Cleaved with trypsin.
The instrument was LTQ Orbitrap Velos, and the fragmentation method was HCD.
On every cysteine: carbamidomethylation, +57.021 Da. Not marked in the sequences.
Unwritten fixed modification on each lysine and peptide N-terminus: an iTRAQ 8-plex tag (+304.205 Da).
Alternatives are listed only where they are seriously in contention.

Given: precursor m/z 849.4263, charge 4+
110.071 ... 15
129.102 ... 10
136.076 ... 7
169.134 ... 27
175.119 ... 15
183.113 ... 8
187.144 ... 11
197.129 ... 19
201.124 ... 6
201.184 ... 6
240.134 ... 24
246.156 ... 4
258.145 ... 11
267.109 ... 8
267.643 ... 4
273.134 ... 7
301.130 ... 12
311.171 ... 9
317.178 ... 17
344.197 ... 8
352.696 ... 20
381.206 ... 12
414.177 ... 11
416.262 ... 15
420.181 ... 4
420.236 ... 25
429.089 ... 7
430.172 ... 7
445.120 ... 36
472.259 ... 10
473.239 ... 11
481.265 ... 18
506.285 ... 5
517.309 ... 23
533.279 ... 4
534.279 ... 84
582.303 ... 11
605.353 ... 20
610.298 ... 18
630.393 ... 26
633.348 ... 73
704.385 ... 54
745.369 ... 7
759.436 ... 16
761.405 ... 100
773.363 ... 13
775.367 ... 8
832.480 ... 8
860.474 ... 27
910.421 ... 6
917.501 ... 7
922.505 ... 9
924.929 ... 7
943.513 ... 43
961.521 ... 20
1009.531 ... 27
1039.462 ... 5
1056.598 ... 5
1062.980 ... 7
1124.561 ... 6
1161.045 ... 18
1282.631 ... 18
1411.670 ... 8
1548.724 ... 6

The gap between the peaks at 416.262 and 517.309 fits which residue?
Gap 101.047: threonine (T), residue mass 101.048.

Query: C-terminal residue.
R, that is, arginine.

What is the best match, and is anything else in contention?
{"DNVAGVTLPVFEHYHEGTDSYELTGLAR": "near certain, 99%"}

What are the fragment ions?
761.41 b5
534.28 b2
633.35 b3
704.39 b4
943.51 b7-H2O
860.47 b6
1009.53 y9
169.13 int(PV-CO)
630.39 y6
420.24 b1
240.13 int(GVT-H2O)
517.31 y5
605.35 a3
961.52 b7
197.13 int(PV)
610.30 int(PVFEH)
1282.63 y12
1161.05 y20++
759.44 y7
175.12 y1
110.07 Imm-H
416.26 y4
773.36 int(PVFEHY)
301.13 int(HY)
258.15 int(GVT)
473.24 int(PVFE)
414.18 int(FEH)
922.51 y8
344.20 int(PVF)
267.11 int(EH)
183.11 int(VT-H2O)
1411.67 y13
832.48 a6
924.93 y16++
273.13 int(HY-CO)
136.08 Imm-Y
1062.98 y18++
430.17 int(EHY)
201.12 int(VT)
1548.72 y14
1124.56 y10
506.29 a2
1056.60 b8-H2O
246.16 y2

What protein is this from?
V-type proton ATPase subunit D (Atp6v1d, A0A8I6A161, Rattus norvegicus), residues 99 to 126.